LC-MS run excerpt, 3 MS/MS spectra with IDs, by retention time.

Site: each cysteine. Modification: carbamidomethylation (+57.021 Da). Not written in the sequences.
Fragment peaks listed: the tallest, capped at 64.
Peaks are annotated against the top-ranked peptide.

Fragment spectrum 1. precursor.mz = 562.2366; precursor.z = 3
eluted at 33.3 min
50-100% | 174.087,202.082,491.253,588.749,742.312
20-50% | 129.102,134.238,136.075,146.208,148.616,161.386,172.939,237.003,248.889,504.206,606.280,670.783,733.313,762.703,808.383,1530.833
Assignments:
  136.08 Y immonium
  174.09 a2
  202.08 b2
  491.25 y5
  588.75 y11^2+
  606.28 y6
  733.31 y14-18^2+
  742.31 y14^2+
  808.38 y8
Match: NSGSYACHTTN[Deamidated]SATGR
Match confidence: highly likely, 90%
Also possible: none in contention
Protein's organism: Homo sapiens

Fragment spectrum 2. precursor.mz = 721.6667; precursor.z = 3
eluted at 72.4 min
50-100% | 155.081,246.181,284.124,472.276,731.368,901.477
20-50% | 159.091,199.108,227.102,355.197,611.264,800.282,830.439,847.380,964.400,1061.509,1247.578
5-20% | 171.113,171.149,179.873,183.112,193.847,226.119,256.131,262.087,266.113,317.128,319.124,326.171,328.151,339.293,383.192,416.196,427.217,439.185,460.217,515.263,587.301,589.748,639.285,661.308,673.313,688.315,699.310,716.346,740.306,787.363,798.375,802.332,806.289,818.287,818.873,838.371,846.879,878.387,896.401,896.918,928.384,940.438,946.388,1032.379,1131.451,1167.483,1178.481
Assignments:
  171.11 a2
  199.11 b2
  246.18 y2
  326.17 int PEV
  328.15 b3
  427.22 b4
  439.19 y7^2+
  472.28 y4
  589.75 y10^2+
  611.26 y5
  639.29 y11^2+
  740.31 y6
  787.36 b7
  946.39 y8-18
  964.40 y8
  1178.48 y10
Match: TPEVTCVVVDVSHEDPEVK, carrying an aluminium ion in place of three protons (+23.958 Da) at an undetermined site
Match confidence: highly likely, 90%
Also possible: none in contention

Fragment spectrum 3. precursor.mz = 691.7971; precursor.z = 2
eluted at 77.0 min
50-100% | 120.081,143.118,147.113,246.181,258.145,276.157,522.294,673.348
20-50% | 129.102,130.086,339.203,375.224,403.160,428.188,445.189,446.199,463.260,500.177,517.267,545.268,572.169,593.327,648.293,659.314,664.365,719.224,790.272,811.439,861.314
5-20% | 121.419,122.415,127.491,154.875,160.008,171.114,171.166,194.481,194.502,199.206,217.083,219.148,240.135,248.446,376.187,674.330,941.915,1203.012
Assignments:
  120.08 F immonium
  129.10 y1-18
  130.09 y1-17
  143.12 a2
  147.11 y1
  171.11 b2
  258.15 y2-18
  276.16 y2
  375.22 y3
  376.19 int FVE
  522.29 y4
  572.17 b5
  593.33 y5
  664.37 y6
  719.22 b6
  790.27 b7
  811.44 y7
  861.31 b8
Match: AVM[Oxidation]DDFAAFVEK with an aluminium ion in place of three protons (+23.958 Da) (unlocalised)
Match confidence: highly likely, 90%
Also possible: none in contention
Protein's organism: Homo sapiens

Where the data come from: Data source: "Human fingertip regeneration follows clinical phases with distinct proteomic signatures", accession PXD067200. Species of origin: Homo sapiens. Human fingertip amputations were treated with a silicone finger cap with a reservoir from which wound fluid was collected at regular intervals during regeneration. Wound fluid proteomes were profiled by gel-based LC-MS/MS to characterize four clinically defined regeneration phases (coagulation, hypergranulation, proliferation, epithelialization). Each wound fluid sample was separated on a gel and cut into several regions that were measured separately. The enzyme used for digestion was trypsin. Measurements were performed with Q Exactive HF as the instrument.